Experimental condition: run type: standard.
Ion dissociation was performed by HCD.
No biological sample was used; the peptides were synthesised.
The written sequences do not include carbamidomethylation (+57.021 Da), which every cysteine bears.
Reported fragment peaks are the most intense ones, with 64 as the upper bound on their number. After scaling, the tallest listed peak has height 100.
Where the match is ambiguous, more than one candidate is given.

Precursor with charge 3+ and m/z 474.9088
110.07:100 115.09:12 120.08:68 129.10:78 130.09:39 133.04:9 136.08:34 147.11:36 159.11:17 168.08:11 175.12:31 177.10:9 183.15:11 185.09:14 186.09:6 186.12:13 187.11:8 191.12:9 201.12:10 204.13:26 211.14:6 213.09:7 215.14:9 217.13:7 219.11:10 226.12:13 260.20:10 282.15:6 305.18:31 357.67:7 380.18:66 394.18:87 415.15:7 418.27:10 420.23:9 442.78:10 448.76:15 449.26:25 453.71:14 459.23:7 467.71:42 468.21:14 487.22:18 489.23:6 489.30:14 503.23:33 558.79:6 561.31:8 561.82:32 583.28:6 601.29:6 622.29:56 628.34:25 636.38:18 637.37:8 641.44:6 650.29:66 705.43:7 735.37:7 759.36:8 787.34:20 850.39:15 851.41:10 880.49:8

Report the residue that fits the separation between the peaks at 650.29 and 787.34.
Gap of 137.05 observed, consistent with residue mass 137.06 for histidine (H).

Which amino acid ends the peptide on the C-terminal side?
Lysine, symbol K.

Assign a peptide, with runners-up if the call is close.
GREGSYHFALTGK
Confidence: very strong, 99%
Other candidates: none

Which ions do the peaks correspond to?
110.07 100 imm. H
115.09 12 none
120.08 68 imm. F
129.10 78 y1-H2O+
130.09 39 y1-NH3+
133.04 9 none
136.08 34 imm. Y
147.11 36 y1+
159.11 17 none
168.08 11 none
175.12 31 none
177.10 9 none
183.15 11 none
185.09 14 none
186.09 6 none
186.12 13 y2-H2O+
187.11 8 y2-NH3+
191.12 9 FA-CO internal
201.12 10 y4-NH3++
204.13 26 y2+
211.14 6 none
213.09 7 none
215.14 9 LT internal
217.13 7 none
219.11 10 FA internal
226.12 13 none
260.20 10 none
282.15 6 none
305.18 31 y3+
357.67 7 none
380.18 66 none
394.18 87 b7++
415.15 7 none
418.27 10 y4+
420.23 9 none
442.78 10 none
448.76 15 none
449.26 25 none
453.71 14 none
459.23 7 a5+
467.71 42 b8++
468.21 14 none
487.22 18 b5+
489.23 6 none
489.30 14 y5+
503.23 33 b9++
558.79 6 none
561.31 8 none
561.82 32 none
583.28 6 none
601.29 6 b11-H2O++
622.29 56 a6+
628.34 25 none
636.38 18 y6+
637.37 8 none
641.44 6 none
650.29 66 b6+
705.43 7 none
735.37 7 none
759.36 8 a7+
787.34 20 b7+
850.39 15 none
851.41 10 none
880.49 8 none